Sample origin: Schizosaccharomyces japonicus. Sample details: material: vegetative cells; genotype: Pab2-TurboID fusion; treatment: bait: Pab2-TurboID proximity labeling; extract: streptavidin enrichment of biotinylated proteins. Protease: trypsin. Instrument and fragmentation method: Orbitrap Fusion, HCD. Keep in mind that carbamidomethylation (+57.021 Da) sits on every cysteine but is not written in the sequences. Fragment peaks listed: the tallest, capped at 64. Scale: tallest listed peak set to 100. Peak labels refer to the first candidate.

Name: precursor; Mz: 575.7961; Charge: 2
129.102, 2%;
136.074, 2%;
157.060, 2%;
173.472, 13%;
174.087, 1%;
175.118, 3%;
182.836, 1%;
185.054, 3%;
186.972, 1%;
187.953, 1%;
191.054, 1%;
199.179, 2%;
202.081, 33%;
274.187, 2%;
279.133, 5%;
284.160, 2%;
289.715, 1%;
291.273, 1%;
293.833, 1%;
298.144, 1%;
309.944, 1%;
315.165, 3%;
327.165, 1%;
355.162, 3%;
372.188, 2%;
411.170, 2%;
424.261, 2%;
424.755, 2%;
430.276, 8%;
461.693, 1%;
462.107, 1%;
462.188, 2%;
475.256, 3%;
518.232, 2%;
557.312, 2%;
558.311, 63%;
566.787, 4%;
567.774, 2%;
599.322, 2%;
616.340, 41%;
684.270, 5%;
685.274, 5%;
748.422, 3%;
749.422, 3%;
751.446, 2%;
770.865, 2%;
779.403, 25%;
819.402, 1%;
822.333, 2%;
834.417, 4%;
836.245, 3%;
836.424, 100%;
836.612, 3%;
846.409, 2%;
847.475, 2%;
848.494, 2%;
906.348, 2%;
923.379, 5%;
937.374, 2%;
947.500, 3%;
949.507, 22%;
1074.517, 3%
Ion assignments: y8 (836.42) | y6 (616.34) | b2 (202.08) | y7 (779.40) | y9 (949.51) | y4 (430.28) | parent-H2O++ (566.79) | b4-NH3 (355.16) | b2-NH3 (185.05) | y9++ (475.26) | b3 (315.17) | y1 (175.12) | immonium Y (136.07) | y2 (274.19) | b4 (372.19) | y8-NH3 (819.40) | a2 (174.09)
Rank 1: SNIGYGEGVVR
Assignment confidence: secure, 99%
Precursor error: -0.2 ppm
Explained intensity: 60%
Bond coverage: 7 of 10
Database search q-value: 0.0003
Protein match: 2'-phosphotransferase (tpt1, B6K5D9)
Position in protein: 261-271
Neutral mass: 1149.578 Da
Order not shown by the fragments: S1-N2, G6-E7, G8-V9